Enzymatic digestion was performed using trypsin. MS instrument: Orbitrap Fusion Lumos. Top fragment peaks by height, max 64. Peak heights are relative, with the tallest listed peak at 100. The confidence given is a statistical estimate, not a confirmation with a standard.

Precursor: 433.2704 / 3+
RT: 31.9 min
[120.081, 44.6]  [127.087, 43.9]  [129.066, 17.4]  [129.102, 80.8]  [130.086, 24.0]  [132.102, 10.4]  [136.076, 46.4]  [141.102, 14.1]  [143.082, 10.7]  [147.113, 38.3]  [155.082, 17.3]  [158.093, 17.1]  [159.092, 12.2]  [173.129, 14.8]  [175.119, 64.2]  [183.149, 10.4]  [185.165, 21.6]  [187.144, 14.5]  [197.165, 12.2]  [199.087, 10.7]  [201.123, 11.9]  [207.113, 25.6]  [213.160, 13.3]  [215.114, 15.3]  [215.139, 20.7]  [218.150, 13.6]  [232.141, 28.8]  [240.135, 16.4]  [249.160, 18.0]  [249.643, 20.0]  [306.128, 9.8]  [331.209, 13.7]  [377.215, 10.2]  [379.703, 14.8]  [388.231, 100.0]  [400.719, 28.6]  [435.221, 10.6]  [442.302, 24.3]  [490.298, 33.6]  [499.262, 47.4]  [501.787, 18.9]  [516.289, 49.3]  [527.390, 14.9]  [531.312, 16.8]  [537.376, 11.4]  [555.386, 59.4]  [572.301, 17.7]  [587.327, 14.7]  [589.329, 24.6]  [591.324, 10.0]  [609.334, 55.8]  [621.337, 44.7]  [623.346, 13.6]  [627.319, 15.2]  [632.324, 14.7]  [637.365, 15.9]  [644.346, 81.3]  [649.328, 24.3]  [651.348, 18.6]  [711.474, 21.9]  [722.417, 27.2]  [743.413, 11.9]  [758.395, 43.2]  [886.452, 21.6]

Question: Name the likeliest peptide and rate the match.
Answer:
1. KTLVLVGAQGVGR (99%)

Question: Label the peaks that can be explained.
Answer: 175.119: y1, 232.141: y2, 331.209: y3, 388.231: y4, 516.289: y5, 587.327: y6, 644.346: y7, 743.413: y8, 442.302: b4, 555.386: b5, 711.474: b7, 158.093: y1-NH3, 215.114: y2-NH3, 499.262: y5-NH3, 627.319: y7-NH3, 537.376: b5-H2O, 527.390: a5

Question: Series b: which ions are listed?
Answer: b4, b5 and b7.

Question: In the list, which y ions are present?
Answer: y1, y2, y3, y4, y5, y6, y7 and y8.

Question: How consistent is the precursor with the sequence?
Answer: The error is +1.2 ppm relative to the theoretical m/z of 433.2699.

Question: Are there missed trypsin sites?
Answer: 1, after K1.